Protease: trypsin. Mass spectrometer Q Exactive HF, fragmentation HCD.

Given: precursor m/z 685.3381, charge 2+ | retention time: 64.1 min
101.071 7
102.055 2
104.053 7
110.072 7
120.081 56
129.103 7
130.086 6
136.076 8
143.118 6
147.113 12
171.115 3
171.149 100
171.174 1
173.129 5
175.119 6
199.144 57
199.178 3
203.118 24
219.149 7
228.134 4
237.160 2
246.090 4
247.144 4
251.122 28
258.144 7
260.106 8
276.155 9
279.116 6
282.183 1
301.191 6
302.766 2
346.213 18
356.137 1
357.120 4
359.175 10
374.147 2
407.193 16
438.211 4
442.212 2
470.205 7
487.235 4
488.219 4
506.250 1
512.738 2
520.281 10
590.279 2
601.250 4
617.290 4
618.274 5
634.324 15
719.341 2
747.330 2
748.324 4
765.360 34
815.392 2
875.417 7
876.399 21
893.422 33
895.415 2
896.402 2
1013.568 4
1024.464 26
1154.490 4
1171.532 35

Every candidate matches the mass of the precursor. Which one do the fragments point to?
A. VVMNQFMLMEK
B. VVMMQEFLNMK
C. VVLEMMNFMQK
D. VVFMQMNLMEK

D, sequence VVFMQMNLMEK.

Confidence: very high
Labelled peaks: 101.071 immonium Q, 102.055 immonium E, 104.053 immonium M, 120.081 immonium F, 129.103 y1-H2O, 130.086 y1-NH3, 147.113 y1, 171.149 a2, 199.144 b2, 219.149 internal VF-CO, 228.134 internal NL, 246.090 internal MN, 247.144 internal VF, 251.122 internal FM-CO, 258.144 y2-H2O, 260.106 internal MQ, 276.155 y2, 279.116 internal FM, 346.213 b3, 359.175 internal MNL, 374.147 internal QMN, 407.193 y3, 438.211 y7-H2O++, 487.235 internal QMNL, 488.219 internal NLME, 512.738 y8++, 520.281 y4, 634.324 y5, 765.360 y6, 875.417 y7-H2O, 876.399 y7-NH3, 893.422 y7, 1024.464 y8, 1171.532 y9